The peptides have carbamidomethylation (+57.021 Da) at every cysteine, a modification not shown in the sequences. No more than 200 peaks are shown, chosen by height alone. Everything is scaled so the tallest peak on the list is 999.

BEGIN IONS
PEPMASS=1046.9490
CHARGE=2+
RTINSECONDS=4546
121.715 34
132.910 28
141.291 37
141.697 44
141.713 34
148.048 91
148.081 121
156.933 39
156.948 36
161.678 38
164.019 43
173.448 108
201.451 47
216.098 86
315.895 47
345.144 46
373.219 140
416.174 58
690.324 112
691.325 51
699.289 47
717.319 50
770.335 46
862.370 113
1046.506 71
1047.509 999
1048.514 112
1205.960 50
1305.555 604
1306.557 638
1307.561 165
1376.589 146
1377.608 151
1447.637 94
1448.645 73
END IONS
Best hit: SQEATEAAPSCVGDMADTPR, 90%
Molecular formula: C82H133N25O35S2 | Error: -0.1 ppm | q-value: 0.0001 | Protein: Septin-9 (SEPTIN9, Q9UHD8) | Location: 238-257 | Order not fixed by the main ion series: S1-Q2, T5-E6, P9-V12, G13-D14, M15-D17, T18-R20
Annotation: b2 at 216.098; b3 at 345.144; y3 at 373.219; b4 at 416.174; y6 at 690.324; y6+i at 691.325; b7-H2O at 699.289; b8-H2O at 770.335; y8 at 862.370; y12 at 1305.555; y12+i at 1306.557; y12+2i at 1307.561; y13 at 1376.589; y14 at 1447.637; y14+i at 1448.645

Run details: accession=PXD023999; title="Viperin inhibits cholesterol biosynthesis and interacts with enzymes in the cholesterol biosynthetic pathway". In terms of species, the sample is from Homo sapiens. Protein cleavage by trypsin. Peptides were fragmented with HCD and the spectra were recorded on Orbitrap Fusion.